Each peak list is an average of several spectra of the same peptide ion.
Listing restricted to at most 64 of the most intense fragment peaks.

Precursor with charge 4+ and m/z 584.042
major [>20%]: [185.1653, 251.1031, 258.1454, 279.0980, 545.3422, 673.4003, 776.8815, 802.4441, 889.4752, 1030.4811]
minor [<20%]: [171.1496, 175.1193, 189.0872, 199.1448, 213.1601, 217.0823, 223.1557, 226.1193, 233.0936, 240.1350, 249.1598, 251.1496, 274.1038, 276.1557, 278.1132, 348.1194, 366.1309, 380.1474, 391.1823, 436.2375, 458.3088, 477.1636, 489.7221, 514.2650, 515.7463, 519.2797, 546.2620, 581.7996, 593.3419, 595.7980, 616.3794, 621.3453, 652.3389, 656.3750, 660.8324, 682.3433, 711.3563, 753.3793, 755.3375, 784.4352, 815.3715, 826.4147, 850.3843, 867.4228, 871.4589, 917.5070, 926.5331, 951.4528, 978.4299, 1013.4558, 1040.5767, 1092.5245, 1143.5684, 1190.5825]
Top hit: VIKNHF[Deamidated]ASEYIYNAYKDEK (99%)
Chemical formula: C108H157N25O33
Monoisotopic mass: 2332.1376 Da
Share of listed intensity explained: 26%
Backbone bonds with an ion: 10 of 18
From protein: Bifunctional aldehyde-alcohol dehydrogenase AdhE (adhE, P0A9Q7)
Location: 66-84
Taxon: Escherichia coli
Residues whose order the peaks leave open: V1-I2, K3-E9, E18-K19
Fragment assignments:
* 185.1653 = a2
* 1030.4811 = y8
* 258.1454 = y2-H2O
* 867.4228 = y7
* 276.1557 = y2
* 682.3433 = y5
* 753.3793 = y6
* 514.2650 = b9^2+
* 595.7980 = b10^2+
* 519.2797 = y4
* 391.1823 = y3
* 213.1601 = b2
* 515.7463 = y8^2+
* 1013.4558 = y8-NH3
* 652.3389 = b11^2+
* 826.4147 = b14^2+
* 1190.5825 = b10
* 380.1474 = internal SEY
* 1143.5684 = y9

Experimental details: The sample is from Escherichia coli. The method of fragmentation was HCD.